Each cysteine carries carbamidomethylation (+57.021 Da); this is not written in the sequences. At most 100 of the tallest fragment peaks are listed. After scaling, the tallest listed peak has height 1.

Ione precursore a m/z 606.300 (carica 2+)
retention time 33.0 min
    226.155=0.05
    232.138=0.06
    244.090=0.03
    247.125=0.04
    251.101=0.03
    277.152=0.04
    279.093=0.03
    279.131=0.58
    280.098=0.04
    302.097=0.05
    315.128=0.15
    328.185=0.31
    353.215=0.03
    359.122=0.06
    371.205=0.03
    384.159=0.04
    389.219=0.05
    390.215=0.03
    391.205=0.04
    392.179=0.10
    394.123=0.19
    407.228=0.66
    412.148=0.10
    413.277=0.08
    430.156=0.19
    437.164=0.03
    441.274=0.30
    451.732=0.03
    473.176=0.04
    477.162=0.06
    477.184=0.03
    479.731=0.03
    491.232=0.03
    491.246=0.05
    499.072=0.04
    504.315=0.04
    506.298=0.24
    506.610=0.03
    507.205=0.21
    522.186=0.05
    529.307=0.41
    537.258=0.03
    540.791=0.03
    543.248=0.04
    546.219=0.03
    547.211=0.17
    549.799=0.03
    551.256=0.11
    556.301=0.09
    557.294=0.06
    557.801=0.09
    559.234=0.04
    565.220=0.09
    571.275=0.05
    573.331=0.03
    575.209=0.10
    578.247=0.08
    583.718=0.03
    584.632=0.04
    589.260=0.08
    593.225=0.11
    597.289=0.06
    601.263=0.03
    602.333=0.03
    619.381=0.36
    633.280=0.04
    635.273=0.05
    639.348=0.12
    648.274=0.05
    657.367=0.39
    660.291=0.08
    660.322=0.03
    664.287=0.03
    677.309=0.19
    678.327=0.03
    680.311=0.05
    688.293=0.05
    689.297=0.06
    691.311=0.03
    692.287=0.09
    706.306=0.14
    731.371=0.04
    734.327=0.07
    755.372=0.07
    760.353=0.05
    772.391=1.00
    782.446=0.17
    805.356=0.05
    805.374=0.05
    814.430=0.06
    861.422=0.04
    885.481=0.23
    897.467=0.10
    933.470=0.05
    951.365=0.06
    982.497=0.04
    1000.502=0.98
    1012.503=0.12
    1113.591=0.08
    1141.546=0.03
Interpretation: AGADDYLVKPY
Certainty: near certain, 99%
Formula: C56H82N12O18; Bonds covered: 7 of 10; Source protein: Two-component response regulator (CCNA_02845, A0A0H3CD88); Position in protein: 93-103; Measured neutral mass: 1210.585 Da; Peptide ends: one end was not made by the enzyme; Residues the ladder does not order: A1-A3, P10-Y11
Fragment assignments:
m/z 279.131: y2
m/z 302.097: int. ADD
m/z 315.128: b4
m/z 359.122: int. GADD
m/z 389.219: y3-18
m/z 392.179: int. DYL
m/z 394.123: int. DDY
m/z 407.228: y3
m/z 412.148: b5-18
m/z 430.156: b5
m/z 504.315: int. YLVK
m/z 506.298: y4
m/z 507.205: int. DDYL
m/z 575.209: b6-18
m/z 593.225: b6
m/z 597.289: precursor-18^2
m/z 619.381: y5
m/z 688.293: b7-18
m/z 706.306: b7
m/z 782.446: y6
m/z 805.374: b8
m/z 897.467: y7
m/z 933.470: b9
m/z 1012.503: y8

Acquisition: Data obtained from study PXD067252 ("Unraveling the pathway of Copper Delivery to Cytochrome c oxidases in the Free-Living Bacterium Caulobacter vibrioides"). Derived from Caulobacter vibrioides NA1000. Conditions of this sample: strain: NA1000; material: whole cells. Protease for the digest: trypsin. Instrument = timsTOF Pro.